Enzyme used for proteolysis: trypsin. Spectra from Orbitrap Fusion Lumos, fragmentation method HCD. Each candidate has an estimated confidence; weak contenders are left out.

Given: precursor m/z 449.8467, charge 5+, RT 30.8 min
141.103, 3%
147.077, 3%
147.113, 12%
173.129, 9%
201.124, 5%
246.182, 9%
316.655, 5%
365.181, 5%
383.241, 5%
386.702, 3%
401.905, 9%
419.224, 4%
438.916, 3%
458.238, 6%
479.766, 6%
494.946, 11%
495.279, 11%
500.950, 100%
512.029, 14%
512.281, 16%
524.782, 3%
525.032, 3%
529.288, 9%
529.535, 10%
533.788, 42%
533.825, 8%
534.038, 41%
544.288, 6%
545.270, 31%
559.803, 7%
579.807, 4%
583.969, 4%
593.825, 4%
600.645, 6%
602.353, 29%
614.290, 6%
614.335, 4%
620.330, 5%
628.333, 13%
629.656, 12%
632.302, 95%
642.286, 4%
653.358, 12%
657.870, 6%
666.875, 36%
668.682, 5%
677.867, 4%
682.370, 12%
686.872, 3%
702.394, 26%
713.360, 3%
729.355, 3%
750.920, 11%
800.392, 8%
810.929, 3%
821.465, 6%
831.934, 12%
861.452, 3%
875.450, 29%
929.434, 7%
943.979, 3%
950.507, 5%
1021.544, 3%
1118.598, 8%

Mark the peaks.
y1 147.113, y2 246.182, y3 383.241, y4 512.281, y9 2+ 533.825, y10 2+ 602.353, y10 3+ 401.905, y11 2+ 666.875, y12 2+ 702.394, y13 2+ 750.920, y13 3+ 500.950, y16 3+ 620.330, y17 3+ 653.358, y18 3+ 682.370, b2 201.124, b15 2+ 810.929, y11-H2O 2+ 657.870, a2 173.129, VRSD internal 458.238

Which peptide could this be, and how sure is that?
#1 LSSVRSDPAEHLRTAIEHVK (prob. 0.99)

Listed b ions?
b2 and b15.